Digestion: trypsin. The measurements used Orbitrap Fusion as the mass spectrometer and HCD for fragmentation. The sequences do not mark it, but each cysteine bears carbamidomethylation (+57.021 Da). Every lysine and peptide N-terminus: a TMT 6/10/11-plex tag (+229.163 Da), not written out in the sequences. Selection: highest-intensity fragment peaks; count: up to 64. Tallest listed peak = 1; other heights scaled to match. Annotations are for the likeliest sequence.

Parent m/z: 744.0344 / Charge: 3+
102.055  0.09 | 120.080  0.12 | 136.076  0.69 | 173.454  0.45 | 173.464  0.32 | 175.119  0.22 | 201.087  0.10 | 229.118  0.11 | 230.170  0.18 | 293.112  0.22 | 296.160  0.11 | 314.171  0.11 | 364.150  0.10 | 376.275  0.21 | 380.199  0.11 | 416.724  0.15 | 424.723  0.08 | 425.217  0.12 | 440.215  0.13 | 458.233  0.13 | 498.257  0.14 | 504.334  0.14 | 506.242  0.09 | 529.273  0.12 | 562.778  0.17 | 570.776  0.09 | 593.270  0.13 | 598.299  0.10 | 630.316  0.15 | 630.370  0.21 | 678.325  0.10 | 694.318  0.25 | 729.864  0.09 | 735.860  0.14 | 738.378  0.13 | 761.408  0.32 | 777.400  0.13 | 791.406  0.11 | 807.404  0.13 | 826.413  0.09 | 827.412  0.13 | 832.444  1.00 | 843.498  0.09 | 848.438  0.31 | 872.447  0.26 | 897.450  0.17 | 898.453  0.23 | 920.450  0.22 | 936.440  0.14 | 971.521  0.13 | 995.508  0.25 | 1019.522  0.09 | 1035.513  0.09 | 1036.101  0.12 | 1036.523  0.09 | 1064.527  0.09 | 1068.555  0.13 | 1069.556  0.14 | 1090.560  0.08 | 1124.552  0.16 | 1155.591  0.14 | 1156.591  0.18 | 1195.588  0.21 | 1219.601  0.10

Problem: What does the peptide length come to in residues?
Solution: 18 residues long.

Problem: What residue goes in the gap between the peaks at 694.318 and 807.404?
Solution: Gap of 113.086 observed, consistent with residue mass 113.084 for leucine or isoleucine (L/I).

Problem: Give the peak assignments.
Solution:
| m/z | ion |
|---|---|
| 175.119 | y_1 +R |
| 593.270 | y_5 |
| 694.318 | y_6 +T |
| 807.404 | y_7 +L |
| 936.440 | y_8 +E |
| 1035.513 | y_9 +V |
| 630.370 | b_4 |
| 761.408 | b_5 +M |
| 832.444 | b_6 +A |
| 995.508 | b_7 +Y |
| 1124.552 | b_8 +E |
| 1195.588 | b_9 +A |
| 458.233 | y_4-CH4SO |
| 529.273 | y_5-CH4SO |
| 872.447 | y_8-CH4SO |
| 971.521 | y_9-CH4SO |
| 364.150 | internal AYE |
| 102.055 | Imm-E |
| 136.076 | Imm-Y |
| 230.170 | cleaved tag |
| 1036.523 | y_9 M+1 |

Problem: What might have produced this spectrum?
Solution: IASEMAYEAVELTAAEM[Oxidation]R - 0.99